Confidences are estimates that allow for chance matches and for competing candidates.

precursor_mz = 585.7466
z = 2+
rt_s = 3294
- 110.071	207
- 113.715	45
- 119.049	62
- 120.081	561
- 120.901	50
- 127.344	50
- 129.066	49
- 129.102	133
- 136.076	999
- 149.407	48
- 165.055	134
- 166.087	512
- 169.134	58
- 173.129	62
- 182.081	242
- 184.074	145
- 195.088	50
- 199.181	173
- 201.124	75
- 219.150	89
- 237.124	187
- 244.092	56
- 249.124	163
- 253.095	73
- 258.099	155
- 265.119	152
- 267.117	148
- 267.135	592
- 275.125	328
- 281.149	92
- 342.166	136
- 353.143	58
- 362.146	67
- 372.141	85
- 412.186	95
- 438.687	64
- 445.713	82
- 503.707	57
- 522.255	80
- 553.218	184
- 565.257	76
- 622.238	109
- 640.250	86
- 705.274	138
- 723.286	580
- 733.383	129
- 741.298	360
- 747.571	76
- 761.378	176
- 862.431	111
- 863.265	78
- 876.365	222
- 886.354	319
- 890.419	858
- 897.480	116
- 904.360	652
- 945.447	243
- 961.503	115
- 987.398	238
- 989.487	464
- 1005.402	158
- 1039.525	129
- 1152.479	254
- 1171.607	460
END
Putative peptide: HHDYSTYTF
Est. probability: 99%
Lower-ranked matches: none in contention
Modified residues: none
Precursor mass error: +0.7 ppm
Share of listed intensity explained: 54%
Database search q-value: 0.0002
Protein: NADH dehydrogenase [ubiquinone] flavoprotein 3, mitochondrial (NDUFV3, P56181)
Position in protein: 76-84
Assigned peaks:
| m/z | ion |
|---|---|
| 110.071 | immonium H |
| 120.081 | immonium F |
| 136.076 | immonium Y |
| 166.087 | y1 |
| 237.124 | int. TY-CO |
| 249.124 | y2-H2O |
| 253.095 | int. HD |
| 265.119 | int. TY |
| 267.135 | y2 |
| 275.125 | b2 |
| 362.146 | b6-H2O 2+ |
| 372.141 | b3-H2O |
| 412.186 | y3-H2O |
| 553.218 | b4 |
| 622.238 | b5-H2O |
| 640.250 | b5 |
| 723.286 | b6-H2O |
| 741.298 | b6 |
| 876.365 | a7 |
| 886.354 | b7-H2O |
| 904.360 | b7 |
| 987.398 | b8-H2O |
| 1005.402 | b8 |

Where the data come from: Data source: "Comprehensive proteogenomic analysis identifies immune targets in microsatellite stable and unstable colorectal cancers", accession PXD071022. organism=Homo sapiens. Conditions of this sample: material: primary tumor tissue (colon); clinical group: colorectal adenocarcinoma; extract: HLA class I peptides (W6/32 immunoprecipitation). Measurement was carried out with no protease digestion. Instrument = Orbitrap Ascend.